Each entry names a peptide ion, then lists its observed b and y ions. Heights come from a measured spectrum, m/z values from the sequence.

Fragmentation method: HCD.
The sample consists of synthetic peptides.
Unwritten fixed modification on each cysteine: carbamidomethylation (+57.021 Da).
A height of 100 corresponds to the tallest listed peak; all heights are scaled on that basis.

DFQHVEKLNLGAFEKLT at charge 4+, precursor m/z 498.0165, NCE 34
120.066 76 y1
233.150 26 y2
263.103 37 b2
319.181 95 y5++
354.700 6 y6++
361.245 75 y3
383.211 2 y7++
391.161 6 b3
427.891 5 b11+++
487.949 3 y13+++
490.287 100 y4
499.259 11 b8++
528.220 30 b4
533.635 5 y14+++
556.280 32 b9++
612.822 9 b10++
625.344 6 y16+++
627.289 25 b5
637.356 74 y5
641.333 23 b11++
676.852 12 b12++
681.885 3 y12++
708.393 24 y6
731.419 8 y13++
756.331 36 b6
765.414 21 y7
884.426 4 b7

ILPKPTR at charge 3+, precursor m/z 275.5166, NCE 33
175.119 38 y1
187.113 2 y3++
275.192 2 b5++
276.167 13 y2
299.687 2 y5++
373.219 100 y3
501.314 21 y4
598.367 10 y5

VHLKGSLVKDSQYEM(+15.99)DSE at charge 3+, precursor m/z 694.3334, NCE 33
148.060 61 y1
235.092 37 y2
237.135 100 b2
268.171 2 b5++
350.219 56 b3
368.229 3 b7++
478.314 4 b4
497.155 6 y4
535.335 4 b5
539.324 8 b10++
622.367 4 b6
646.870 17 b12++
728.401 16 b13++
735.451 20 b7
792.923 23 b14++
834.520 26 b8
866.440 3 b15++
923.954 8 b16++